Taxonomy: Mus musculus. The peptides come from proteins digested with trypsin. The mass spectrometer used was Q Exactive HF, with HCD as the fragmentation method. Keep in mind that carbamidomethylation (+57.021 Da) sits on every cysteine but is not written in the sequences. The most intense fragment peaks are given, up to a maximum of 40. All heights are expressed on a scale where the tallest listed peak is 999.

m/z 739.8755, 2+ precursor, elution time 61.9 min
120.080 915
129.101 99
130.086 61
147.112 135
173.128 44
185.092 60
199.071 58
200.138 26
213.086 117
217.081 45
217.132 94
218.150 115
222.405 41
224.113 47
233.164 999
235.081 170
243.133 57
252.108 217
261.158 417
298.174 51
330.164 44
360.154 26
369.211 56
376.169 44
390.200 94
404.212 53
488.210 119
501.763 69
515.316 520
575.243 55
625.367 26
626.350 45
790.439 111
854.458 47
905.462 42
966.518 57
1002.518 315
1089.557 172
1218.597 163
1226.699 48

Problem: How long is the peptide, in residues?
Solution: Peptide length = 13 residues.

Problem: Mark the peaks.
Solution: a2 at 233.16, imm(F) at 120.08, y5 at 515.32, b2 at 261.16, y9 at 1002.52, y10 at 1089.56, y11 at 1218.60, y1 at 147.11, int PDFQ at 488.21, int PD at 213.09, y2 at 218.15, y7 at 790.44, y1-H2O at 129.10, b3 at 390.20, y9^2 at 501.76, y1-NH3 at 130.09, int SP at 185.09, int ES-H2O at 199.07, int LE at 243.13, int PSIA at 369.21, int PSI at 298.17, y6-NH3 at 626.35, int ES at 217.08, int LES at 330.16, y8 at 905.46, y2-H2O at 200.14, int PDF at 360.15, y6-H2O at 625.37

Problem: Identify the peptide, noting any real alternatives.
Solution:
1) FLESPDFQPSIAK, 0.99

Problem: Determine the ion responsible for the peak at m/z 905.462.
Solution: Peak at m/z 905.462, assigned y8: the last 8 residues (DFQPSIAK), charge 1+.